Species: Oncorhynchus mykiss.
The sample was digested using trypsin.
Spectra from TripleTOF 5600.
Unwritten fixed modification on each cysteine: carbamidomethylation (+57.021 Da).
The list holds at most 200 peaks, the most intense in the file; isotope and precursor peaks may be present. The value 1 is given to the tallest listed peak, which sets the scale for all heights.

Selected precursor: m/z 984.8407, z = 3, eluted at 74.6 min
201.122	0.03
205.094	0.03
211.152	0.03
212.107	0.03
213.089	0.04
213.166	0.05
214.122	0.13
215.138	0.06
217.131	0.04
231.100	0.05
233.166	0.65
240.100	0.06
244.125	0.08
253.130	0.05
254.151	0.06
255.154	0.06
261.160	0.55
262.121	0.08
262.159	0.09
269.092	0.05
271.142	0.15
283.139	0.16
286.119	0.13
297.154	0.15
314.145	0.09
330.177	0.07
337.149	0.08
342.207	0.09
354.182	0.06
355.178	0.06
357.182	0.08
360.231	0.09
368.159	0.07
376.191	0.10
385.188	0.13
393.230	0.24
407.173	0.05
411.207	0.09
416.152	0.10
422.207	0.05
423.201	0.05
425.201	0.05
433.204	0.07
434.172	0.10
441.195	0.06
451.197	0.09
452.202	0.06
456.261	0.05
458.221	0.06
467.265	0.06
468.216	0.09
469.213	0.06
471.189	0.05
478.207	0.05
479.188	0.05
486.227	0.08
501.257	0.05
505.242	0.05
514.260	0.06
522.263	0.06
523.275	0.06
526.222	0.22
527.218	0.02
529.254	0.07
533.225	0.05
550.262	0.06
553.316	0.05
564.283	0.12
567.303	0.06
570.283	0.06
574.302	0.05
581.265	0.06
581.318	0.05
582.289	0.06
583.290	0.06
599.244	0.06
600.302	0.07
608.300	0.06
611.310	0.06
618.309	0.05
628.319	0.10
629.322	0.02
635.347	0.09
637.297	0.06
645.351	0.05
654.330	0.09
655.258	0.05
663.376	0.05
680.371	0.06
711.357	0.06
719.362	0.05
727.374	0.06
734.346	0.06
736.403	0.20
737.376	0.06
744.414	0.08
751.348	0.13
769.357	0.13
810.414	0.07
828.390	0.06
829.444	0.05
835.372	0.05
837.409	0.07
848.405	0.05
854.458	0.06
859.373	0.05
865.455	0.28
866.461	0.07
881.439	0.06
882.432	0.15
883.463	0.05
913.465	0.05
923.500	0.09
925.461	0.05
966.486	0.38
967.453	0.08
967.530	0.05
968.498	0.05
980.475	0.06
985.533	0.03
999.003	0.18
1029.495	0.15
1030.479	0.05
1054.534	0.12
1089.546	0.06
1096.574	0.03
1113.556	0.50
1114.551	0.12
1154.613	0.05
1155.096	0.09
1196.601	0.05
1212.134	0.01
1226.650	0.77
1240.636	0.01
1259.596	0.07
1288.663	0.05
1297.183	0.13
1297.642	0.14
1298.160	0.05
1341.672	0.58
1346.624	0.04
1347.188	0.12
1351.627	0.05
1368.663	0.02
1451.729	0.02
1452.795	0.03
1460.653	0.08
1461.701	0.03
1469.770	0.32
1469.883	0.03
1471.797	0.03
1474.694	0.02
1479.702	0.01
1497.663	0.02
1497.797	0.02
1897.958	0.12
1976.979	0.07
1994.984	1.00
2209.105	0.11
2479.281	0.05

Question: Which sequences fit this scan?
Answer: FLVNGNVTIPGQQDKDLFTETLEAFR (0.99)

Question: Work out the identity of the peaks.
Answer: [(201.12, "VT internal"), (213.09, "TE-H2O internal"), (215.14, "TI internal"), (231.10, "TE internal"), (233.17, "a_2"), (261.16, "b_2"), (271.14, "VNG internal"), (283.14, "PGQ internal"), (314.15, "GQQ internal"), (360.23, "b_3"), (376.19, "y_3-NH3"), (393.23, "y_3"), (456.26, "b_4-H2O"), (505.24, "y_4-NH3"), (514.26, "b_5-NH3"), (522.26, "y_4"), (628.32, "b_6-NH3"), (629.32, "b_6-NH3 M+1"), (635.35, "y_5"), (719.36, "y_6-NH3"), (727.37, "b_7-NH3"), (736.40, "y_6"), (744.41, "b_7"), (848.41, "y_7-NH3"), (865.46, "y_7"), (866.46, "y_7 M+1"), (966.49, "y_8"), (1054.53, "y_18++"), (1113.56, "y_9"), (1114.55, "y_9 M+1"), (1154.61, "y_20++"), (1226.65, "y_10"), (1288.66, "y_23-NH3++"), (1341.67, "y_11"), (1451.73, "y_12-H2O"), (1469.77, "y_12"), (1897.96, "y_16"), (1976.98, "y_17-H2O"), (1994.98, "y_17"), (2209.11, "y_19"), (2479.28, "y_22")]